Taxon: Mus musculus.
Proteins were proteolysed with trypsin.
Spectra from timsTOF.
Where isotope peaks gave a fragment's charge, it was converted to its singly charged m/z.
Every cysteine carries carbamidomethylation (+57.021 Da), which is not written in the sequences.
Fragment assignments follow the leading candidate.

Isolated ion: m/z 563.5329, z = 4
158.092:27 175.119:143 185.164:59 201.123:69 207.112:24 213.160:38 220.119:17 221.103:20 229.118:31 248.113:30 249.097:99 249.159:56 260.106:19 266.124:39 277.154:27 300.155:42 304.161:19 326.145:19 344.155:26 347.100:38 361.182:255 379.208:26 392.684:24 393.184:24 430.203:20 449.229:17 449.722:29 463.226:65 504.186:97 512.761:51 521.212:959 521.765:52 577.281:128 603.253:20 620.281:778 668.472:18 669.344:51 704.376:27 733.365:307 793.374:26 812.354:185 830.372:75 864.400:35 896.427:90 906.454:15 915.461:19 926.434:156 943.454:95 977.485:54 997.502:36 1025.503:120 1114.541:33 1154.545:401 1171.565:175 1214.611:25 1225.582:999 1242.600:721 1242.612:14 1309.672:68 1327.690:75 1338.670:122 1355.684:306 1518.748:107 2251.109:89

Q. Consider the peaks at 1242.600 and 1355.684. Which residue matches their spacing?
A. Measured gap 113.084 versus residue mass 113.084: a match to leucine or isoleucine (L/I).

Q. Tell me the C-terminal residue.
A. Arginine, R.

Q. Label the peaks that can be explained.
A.
| m/z | ion |
|---|---|
| 158.092 | y1-NH3 |
| 175.119 | y1 |
| 185.164 | internal LV-CO |
| 201.123 | internal VE-CO |
| 213.160 | internal LV |
| 229.118 | internal VE |
| 248.113 | b2-H2O |
| 249.097 | b2-NH3 |
| 249.159 | internal LY-CO |
| 260.106 | internal VC |
| 266.124 | b2 |
| 277.154 | internal LY |
| 300.155 | internal VEA |
| 304.161 | y2 |
| 344.155 | y3-NH3 |
| 347.100 | internal CGE |
| 361.182 | y3 |
| 379.208 | b3 |
| 463.226 | b8-H2O^2 |
| 504.186 | y4-NH3 |
| 512.761 | b9-H2O^2 |
| 521.212 | y4 |
| 521.765 | b9^2 |
| 577.281 | b10-H2O^2 |
| 603.253 | y5-NH3 |
| 620.281 | y5 |
| 669.344 | b12-H2O^2 |
| 733.365 | y6 |
| 812.354 | b7-H2O |
| 830.372 | b7 |
| 896.427 | y7 |
| 915.461 | a8 |
| 926.434 | b8-NH3 |
| 943.454 | b8 |
| 1025.503 | b9-NH3 |
| 1154.545 | b10-NH3 |
| 1171.565 | b10 |
| 1214.611 | a11 |
| 1225.582 | b11-NH3 |
| 1242.600 | b11 |
| 1327.690 | a12 |
| 1338.670 | b12-NH3 |
| 1355.684 | b12 |
| 1518.748 | b13 |
| 2251.109 | precursor |

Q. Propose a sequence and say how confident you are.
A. QHLCGPHLVEALYLVCGER (99%)

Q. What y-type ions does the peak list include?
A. y1, y2, y3, y4, y5, y6 and y7.

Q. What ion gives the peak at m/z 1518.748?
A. Assignment for m/z 1518.748: b13, i.e. the first 13 residues (QHLCGPHLVEALY), charge 1+.